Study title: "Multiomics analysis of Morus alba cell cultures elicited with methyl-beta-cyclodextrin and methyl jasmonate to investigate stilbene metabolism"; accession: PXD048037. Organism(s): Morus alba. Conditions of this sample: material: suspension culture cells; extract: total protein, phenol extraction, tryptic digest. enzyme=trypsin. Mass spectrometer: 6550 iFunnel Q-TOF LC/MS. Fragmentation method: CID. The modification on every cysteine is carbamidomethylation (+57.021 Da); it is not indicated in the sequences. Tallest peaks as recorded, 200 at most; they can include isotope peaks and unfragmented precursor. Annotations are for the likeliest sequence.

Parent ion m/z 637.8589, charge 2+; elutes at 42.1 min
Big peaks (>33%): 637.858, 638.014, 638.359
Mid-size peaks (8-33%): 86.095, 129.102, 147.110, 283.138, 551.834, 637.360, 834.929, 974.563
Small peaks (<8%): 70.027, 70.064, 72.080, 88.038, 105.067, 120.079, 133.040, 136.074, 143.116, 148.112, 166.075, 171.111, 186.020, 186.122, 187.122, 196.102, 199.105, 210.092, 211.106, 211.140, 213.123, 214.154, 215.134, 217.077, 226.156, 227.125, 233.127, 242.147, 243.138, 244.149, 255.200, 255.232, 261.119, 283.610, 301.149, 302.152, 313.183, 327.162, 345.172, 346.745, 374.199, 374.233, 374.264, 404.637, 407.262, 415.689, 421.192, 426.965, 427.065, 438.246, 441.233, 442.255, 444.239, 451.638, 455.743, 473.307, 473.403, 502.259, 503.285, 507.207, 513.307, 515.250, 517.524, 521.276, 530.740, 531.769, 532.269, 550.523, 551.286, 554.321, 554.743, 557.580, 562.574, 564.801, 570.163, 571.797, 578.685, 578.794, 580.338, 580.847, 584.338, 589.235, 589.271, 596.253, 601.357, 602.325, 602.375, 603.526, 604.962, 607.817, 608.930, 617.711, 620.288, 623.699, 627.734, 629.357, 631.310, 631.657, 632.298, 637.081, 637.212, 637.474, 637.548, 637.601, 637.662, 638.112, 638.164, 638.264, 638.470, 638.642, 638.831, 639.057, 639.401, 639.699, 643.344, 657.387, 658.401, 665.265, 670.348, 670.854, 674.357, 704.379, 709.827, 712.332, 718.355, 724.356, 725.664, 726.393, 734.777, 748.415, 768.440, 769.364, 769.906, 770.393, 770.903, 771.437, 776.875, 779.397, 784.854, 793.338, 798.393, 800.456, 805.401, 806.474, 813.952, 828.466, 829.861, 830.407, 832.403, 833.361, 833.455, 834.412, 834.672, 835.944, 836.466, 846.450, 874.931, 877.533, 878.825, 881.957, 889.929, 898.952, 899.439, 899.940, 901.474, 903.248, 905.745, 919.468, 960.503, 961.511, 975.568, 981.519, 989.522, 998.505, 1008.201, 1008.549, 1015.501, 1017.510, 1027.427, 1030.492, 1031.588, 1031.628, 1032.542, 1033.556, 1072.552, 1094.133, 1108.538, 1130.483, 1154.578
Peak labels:
147.110  y1 +K
374.233  y3 +NI
473.307  y4 +V
601.357  y5 +Q
974.563  y8 +PYI
551.834  y9++ +K
580.338  y10++ +G
301.149  b3 +DGK
674.357  b6 +PYI
901.474  b8 +QV
1015.501  b9 +N
564.801  b10++ +I
129.102  y1-H2O
584.338  y5-NH3
283.138  b3-H2O
998.505  b9-NH3
88.038  a1
629.357  prec-NH3++
637.858  prec++
502.259  internal-PYIQ
70.064  imm P
72.080  imm V
86.095  imm L/I
136.074  imm Y
148.112  y1 iso1
302.152  b3 iso1
975.568  y8 iso1
Proposed peptide: DGKPYIQVNIK - 0.99
Modifications: none
Chemical formula: C58H95N15O17
Calculated mass: 1273.7030 Da
Precursor neutral mass: 1273.703 Da
Residues whose order the peaks leave open: P4-I6